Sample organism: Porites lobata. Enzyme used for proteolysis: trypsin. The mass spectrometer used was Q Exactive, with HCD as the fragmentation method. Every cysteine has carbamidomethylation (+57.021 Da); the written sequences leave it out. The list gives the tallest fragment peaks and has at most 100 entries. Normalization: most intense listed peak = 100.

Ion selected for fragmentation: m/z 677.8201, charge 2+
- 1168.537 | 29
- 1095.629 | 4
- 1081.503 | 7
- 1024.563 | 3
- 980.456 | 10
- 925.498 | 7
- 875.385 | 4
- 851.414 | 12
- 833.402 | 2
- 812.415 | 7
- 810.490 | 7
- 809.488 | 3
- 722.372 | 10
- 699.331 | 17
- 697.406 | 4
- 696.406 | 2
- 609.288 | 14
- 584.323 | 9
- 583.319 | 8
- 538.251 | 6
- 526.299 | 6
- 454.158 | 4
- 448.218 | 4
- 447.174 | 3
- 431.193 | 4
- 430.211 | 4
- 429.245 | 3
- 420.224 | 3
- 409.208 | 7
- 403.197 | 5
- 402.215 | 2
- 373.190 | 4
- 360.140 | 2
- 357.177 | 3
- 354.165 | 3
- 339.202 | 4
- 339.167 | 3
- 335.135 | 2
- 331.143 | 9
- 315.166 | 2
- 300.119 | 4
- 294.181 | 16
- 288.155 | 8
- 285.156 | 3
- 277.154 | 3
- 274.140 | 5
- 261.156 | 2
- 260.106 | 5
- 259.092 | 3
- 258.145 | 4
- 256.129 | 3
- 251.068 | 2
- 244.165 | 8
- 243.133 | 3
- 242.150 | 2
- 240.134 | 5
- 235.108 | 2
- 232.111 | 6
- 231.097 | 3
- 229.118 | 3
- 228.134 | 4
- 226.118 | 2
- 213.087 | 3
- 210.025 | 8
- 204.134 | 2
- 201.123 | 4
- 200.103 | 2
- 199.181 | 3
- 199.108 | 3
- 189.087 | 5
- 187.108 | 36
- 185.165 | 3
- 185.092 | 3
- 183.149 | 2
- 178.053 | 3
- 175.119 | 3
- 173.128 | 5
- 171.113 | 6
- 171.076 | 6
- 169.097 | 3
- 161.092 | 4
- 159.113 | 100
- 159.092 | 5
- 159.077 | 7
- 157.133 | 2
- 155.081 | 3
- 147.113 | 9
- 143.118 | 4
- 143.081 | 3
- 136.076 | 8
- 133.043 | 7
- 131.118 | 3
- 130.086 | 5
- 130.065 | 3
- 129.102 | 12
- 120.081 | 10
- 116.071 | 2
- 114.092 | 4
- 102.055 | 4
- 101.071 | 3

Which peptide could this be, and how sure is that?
{"SVSTEELAEDFK": "99%"}

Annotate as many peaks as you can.
102.06 is imm E, 120.08 is imm F, 129.10 is y(1)-18, 130.09 is y(1)-17, 147.11 is y(1), 159.11 is a(2), 161.09 is ST-28 internal, 169.10 is b(2)-18, 171.08 is ST-18 internal, 187.11 is b(2), 189.09 is ST internal, 213.09 is TE-18 internal, 231.10 is TE internal, 243.13 is EL internal, 256.13 is b(3)-18, 259.09 is EE internal, 274.14 is b(3), 277.15 is y(2)-17, 288.16 is VST internal, 294.18 is y(2), 357.18 is b(4)-18, 360.14 is TEE internal, 409.21 is y(3), 447.17 is STEE internal, 538.25 is y(4), 609.29 is y(5), 722.37 is y(6), 833.40 is y(7)-18, 851.41 is y(7), 980.46 is y(8), 1081.50 is y(9), 1168.54 is y(10)